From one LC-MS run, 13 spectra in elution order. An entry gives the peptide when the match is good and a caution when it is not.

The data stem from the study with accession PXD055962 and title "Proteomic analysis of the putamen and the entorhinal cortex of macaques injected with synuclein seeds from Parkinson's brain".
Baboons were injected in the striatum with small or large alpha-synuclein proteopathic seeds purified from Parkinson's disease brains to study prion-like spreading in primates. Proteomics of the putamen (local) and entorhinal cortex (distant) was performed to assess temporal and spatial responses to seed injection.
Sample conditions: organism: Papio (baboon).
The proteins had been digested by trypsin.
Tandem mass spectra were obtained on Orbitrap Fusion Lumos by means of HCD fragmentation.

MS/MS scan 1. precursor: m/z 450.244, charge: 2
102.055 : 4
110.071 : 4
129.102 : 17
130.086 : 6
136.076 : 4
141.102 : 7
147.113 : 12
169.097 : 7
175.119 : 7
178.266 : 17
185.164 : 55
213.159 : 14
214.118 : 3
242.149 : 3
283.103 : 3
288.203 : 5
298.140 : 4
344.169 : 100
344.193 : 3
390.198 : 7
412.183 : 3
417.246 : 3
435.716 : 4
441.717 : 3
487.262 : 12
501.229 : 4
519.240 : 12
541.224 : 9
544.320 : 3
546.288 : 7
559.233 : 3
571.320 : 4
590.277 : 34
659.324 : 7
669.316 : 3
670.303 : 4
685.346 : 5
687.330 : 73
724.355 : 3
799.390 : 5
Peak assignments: -
Possible identities: unassigned

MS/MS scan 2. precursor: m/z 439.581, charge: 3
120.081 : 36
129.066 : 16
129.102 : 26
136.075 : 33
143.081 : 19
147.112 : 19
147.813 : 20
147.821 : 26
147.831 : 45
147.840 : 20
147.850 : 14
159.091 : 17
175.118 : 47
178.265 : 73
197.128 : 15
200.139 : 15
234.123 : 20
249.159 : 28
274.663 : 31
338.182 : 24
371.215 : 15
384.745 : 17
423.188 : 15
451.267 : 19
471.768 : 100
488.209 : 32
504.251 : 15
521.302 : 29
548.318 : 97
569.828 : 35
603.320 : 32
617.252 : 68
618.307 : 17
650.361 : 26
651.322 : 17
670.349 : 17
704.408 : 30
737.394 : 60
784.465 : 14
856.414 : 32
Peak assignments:
175.118  y1 +R
338.182  y2 +Y
451.267  y3 +L
548.318  y4 +P
274.663  y4++
704.408  y6 +GV
129.066  b2 +AG
670.349  b7
136.075  imm Y
Possible identities:
  AGAVEK[Carbamidomethyl]GVPLYR (prob. 70%)
  other (prob. 30%)

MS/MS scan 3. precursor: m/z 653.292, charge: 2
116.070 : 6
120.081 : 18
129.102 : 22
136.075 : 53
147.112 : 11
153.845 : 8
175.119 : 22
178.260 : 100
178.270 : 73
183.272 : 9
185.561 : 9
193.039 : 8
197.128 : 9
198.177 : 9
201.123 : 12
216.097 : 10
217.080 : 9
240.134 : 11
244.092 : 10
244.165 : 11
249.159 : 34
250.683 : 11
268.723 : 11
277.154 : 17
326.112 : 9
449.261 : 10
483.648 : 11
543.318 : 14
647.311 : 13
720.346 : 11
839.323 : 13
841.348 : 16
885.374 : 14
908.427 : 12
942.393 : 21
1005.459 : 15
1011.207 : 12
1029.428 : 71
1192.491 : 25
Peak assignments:
175.119  y1 +R
942.393  y7
1029.428  y8 +S
1192.491  y9 +Y
277.154  b2 +IY
249.159  a2
120.081  imm F
136.075  imm Y
Possible identities:
  IYSTC[Carbamidomethyl]TDFE[Methyl]R (prob. 45%)
  IYSTC[Carbamidomethyl]TD[Methyl]FER (prob. 45%)
These differ only in where the modification sits.
Protein match: Auxilin (DNAJC6, A0A2I3LYB6)

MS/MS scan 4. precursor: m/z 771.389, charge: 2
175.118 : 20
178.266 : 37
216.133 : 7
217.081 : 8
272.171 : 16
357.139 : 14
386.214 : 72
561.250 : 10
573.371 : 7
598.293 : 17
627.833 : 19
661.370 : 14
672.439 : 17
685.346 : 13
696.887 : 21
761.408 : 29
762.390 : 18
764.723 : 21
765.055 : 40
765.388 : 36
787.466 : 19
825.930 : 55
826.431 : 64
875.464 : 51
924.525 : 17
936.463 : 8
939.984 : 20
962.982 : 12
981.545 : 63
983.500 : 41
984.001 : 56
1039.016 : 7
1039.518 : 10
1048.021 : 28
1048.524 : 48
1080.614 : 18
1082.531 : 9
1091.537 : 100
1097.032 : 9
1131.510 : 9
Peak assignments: -
Possible identities: not identified

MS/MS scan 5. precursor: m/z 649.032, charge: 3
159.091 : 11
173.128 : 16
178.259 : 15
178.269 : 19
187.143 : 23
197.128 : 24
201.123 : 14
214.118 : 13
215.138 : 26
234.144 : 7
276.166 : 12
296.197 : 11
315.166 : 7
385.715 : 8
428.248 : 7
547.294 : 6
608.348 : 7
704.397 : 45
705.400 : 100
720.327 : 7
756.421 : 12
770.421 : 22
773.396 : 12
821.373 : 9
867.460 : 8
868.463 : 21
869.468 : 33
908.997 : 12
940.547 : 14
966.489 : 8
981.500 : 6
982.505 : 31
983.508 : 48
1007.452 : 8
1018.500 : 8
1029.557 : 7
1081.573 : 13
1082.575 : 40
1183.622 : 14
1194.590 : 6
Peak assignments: -
Possible identities: no reliable match

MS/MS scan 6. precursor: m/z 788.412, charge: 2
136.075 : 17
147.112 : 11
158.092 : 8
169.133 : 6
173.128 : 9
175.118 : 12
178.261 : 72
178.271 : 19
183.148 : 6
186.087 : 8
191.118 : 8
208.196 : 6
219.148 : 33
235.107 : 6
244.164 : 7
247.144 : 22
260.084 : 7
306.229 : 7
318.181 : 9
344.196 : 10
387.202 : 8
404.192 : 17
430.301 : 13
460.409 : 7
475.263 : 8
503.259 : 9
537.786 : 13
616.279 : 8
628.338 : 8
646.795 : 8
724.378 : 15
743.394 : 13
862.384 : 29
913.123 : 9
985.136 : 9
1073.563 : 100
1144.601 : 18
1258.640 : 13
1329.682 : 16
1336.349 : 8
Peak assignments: -
Possible identities: unassigned

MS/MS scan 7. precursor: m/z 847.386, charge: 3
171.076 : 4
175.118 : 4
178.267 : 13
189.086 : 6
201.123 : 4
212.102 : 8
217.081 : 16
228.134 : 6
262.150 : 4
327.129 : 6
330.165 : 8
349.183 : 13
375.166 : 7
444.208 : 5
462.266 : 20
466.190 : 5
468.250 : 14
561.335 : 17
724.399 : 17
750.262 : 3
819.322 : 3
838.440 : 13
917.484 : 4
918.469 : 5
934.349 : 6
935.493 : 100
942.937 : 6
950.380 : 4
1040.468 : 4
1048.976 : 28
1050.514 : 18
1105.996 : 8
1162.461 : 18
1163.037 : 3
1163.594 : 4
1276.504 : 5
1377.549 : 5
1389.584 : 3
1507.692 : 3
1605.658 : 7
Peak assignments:
175.118  y1 +R
262.150  y2 +S
349.183  y3 +S
462.266  y4 +L
561.335  y5 +V
724.399  y6 +Y
838.440  y7 +N
935.493  y8 +P
468.250  y8++
1050.514  y9 +D
1163.594  y10 +L
1507.692  y14
1048.976  y19++
1105.996  y20++ +N
217.081  b2 +TD
330.165  b3 +L
444.208  b4 +N
1377.549  b13
1605.658  b15 +LD
917.484  y8-H2O
918.469  y8-NH3
1040.468  y19-NH3++
189.086  a2
201.123  internal-LS
212.102  internal-NP
228.134  internal-LN
327.129  internal-DPN
375.166  internal-PNY
Possible identities:
  TDLNPDNLQGGDDLDPNYVLSSR with a sodium ion in place of a proton (+21.982 Da); the site is not settled (prob. 90%)
Protein match: Creatine kinase B-type (CKB, A0A096NJY5)

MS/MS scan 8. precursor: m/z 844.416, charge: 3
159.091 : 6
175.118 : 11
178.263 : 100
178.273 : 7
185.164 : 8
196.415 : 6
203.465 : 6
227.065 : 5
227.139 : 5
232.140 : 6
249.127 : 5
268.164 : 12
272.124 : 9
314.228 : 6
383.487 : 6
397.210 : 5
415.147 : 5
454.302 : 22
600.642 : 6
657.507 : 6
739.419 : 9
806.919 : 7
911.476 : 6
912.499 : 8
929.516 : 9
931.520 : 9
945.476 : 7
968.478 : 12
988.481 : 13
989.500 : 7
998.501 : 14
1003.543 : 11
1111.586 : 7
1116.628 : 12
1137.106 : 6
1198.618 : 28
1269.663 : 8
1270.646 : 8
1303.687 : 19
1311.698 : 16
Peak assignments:
175.118  y1 +R
232.140  y2 +G
739.419  y6
911.476  y8 +GD
998.501  y9 +S
1111.586  y10 +L
1198.618  y11 +S
1311.698  y12 +I
806.919  y15++ +DSV
988.481  y18++ +SFE
272.124  b3 +DGV
Possible identities:
  DGVANVSFEDSVISLSGDH[Carbamidomethyl]SIIGR (prob. 35%)
  other (prob. 65%)

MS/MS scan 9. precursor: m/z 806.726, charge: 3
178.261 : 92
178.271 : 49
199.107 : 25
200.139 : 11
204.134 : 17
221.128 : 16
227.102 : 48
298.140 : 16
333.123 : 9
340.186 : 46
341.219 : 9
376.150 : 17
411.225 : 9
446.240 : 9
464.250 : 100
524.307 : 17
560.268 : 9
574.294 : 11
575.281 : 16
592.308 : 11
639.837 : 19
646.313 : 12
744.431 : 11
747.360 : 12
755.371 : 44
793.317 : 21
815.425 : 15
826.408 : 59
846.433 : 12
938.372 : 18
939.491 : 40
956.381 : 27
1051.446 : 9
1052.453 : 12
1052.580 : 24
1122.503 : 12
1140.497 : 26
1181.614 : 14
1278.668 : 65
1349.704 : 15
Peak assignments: -
Possible identities: none found

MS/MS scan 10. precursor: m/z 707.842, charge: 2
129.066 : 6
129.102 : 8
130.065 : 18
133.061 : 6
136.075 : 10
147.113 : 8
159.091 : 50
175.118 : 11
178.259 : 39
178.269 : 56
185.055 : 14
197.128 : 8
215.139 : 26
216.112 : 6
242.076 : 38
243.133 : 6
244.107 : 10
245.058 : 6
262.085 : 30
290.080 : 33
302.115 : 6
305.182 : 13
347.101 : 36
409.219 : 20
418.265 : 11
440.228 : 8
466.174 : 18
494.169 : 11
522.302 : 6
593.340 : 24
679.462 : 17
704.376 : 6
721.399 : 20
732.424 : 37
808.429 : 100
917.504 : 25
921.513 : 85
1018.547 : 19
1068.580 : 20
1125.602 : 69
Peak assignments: -
Possible identities: no peptide assigned

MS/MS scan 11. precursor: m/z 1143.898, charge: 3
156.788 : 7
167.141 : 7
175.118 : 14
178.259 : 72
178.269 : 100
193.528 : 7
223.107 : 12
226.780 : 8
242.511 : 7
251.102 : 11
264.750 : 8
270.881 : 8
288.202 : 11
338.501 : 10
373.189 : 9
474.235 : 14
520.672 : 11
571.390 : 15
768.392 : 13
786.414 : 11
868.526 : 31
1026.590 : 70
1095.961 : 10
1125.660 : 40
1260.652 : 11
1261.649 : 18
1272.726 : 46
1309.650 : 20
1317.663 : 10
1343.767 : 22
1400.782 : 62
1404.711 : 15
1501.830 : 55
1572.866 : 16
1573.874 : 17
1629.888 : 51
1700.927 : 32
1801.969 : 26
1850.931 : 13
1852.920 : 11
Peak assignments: -
Possible identities: none found

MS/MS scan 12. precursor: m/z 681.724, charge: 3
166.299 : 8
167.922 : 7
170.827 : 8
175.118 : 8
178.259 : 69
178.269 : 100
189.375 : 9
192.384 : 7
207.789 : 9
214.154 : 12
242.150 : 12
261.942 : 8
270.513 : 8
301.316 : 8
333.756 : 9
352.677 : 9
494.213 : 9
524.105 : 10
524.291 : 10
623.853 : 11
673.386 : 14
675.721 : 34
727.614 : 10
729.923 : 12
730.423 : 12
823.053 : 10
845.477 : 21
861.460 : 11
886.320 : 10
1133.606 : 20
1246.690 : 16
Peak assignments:
175.118  y1 +R
730.423  y6
861.460  y7 +M
1133.606  y9 +SK[Carbamidomethyl]
1246.690  y10 +I
623.853  y10++
673.386  y11++ +V
729.923  y12++ +L
242.150  b2 +QL
214.154  a2
675.721  precursor-H2O+++
Possible identities:
  QLITELVISK[Carbamidomethyl]MNQLLSR (prob. 75%)
  other (prob. 25%)

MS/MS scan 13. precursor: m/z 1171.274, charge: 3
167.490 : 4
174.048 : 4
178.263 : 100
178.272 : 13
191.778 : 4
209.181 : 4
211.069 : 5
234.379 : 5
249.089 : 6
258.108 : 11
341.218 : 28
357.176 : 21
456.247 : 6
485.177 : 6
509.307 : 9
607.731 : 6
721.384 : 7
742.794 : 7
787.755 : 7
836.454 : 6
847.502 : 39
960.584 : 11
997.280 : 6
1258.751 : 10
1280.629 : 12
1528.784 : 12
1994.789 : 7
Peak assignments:
341.218  y3 +PPK
509.307  y5 +PA
847.502  y8 +PQL
960.584  y9 +I
1258.751  y12 +GLQ
258.108  b3 +AGE
357.176  b4 +V
456.247  b5 +V
721.384  b8 +PPA
Possible identities:
  AGEVVPPAVYQFSQYVC[Carbamidomethyl]QQTGLQIPQLPAPPK selected as M+1 (prob. 90%)
Calculated monoisotopic mass: 3509.8017 Da | Bond coverage: 9 of 31 | Protein match: MICOS complex subunit MIC13 (MICOS13, A0A2I3N567)